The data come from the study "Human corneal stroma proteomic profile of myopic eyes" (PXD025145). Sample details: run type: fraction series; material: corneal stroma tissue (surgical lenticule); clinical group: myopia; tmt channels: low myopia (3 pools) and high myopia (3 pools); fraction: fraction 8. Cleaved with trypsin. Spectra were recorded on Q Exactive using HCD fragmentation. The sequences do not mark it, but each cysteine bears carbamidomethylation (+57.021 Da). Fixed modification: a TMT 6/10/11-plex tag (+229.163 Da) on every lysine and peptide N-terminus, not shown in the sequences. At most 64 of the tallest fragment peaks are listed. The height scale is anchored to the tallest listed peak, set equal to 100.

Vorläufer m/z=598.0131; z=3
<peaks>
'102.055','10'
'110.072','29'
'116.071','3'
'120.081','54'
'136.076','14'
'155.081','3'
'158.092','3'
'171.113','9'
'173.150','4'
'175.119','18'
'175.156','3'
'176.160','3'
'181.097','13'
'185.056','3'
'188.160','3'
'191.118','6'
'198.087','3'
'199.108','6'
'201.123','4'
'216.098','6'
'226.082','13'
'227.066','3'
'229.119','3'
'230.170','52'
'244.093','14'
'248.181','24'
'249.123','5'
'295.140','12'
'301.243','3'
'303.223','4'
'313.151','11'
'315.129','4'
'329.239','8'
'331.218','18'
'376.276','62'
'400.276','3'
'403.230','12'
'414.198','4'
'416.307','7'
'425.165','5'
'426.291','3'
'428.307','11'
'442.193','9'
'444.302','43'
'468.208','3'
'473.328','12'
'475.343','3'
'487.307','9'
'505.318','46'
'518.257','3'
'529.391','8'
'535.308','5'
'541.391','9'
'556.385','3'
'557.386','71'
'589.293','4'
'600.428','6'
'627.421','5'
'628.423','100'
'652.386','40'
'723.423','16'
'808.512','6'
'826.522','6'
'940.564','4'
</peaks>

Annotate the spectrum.
y1 +K = 376.276 | y2 +E = 505.318 | y3 +F = 652.386 | y4 +A = 723.423 | b1 +T = 331.218 | b2 +L = 444.302 | b3 +L = 557.386 | b4 +A = 628.423 | b6 +PT = 826.522 | b7 +N = 940.564 | y2-18 = 487.307 | b2-18 = 426.291 | b6-18 = 808.512 | a1 = 303.223 | a2 = 416.307 | a3 = 529.391 | a4 = 600.428 | int. PT-28 = 171.113 | int. PT-18 = 181.097 | int. TN-18 = 198.087 | int. PT = 199.108 | int. TN = 216.098 | int. NE-18 = 226.082 | int. NE = 244.093 | int. PTN-18 = 295.140 | int. PTN = 313.151 | int. NEA = 315.129 | int. PTNE = 442.193 | imm. E = 102.055 | imm. F = 120.081 | tag ion = 230.170

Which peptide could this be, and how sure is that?
  TLLAPTNEAFEK - 0.99

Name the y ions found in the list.
y1, y2, y3 and y4.

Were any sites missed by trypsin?
Missed cleavages: none.